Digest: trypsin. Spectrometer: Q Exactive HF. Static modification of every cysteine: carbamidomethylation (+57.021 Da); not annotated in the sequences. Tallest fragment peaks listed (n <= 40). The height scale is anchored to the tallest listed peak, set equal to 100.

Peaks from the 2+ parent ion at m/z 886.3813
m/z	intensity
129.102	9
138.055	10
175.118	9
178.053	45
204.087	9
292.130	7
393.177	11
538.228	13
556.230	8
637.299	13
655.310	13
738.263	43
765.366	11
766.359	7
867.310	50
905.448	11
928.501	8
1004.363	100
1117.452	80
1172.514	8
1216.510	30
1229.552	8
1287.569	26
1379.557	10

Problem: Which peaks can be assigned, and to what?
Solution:
175.118	y1
292.130	b3
393.177	b4
538.228	b5-18
556.230	b5
637.299	b6-18
655.310	b6
738.263	y6
867.310	y7
905.448	b8
1004.363	y8
1117.452	y9
1216.510	y10
1379.557	y11

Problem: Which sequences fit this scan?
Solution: SGFTYVLHEGECCGR (99%)